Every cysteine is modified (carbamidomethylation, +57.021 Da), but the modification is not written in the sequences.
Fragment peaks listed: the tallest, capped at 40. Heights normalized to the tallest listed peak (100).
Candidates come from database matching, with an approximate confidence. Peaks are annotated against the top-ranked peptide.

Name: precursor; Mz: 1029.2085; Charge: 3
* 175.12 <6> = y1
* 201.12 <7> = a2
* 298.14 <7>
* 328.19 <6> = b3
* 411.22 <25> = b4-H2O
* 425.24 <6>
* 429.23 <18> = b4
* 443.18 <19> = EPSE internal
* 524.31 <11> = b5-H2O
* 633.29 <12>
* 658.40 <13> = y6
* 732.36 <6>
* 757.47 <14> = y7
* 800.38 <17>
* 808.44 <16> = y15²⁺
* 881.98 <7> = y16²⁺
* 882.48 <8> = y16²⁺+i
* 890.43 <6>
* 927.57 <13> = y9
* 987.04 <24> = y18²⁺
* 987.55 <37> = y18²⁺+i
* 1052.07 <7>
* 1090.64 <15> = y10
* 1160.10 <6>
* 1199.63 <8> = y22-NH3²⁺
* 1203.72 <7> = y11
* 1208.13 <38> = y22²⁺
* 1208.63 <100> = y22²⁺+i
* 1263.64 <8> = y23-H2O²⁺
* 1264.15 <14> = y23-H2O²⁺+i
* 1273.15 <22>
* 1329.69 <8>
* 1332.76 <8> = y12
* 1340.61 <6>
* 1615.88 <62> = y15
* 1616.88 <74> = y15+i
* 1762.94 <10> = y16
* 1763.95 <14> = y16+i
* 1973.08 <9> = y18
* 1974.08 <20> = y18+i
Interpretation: LDVTIEPSEEPLFPADELYGIVGANLKR
Posterior probability: 90%
Molecular formula: C140H221N33O45
Calculated monoisotopic mass: 3084.6019 Da
Precursor error: +0.6 ppm
Intensity explained: 86%
Cleavages seen: 13 of 27
Observed mass: 3084.604 Da
Order not shown by the fragments: L1-V3, I5-E6, P7-E10, P11-L12, P14-D16, G20-I21, G23-K27

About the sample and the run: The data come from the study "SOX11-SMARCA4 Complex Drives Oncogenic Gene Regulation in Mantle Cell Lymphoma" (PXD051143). Organism of origin: Homo sapiens. The proteins were cleaved with trypsin. Fragment spectra were generated by HCD and measured on Orbitrap Fusion Lumos.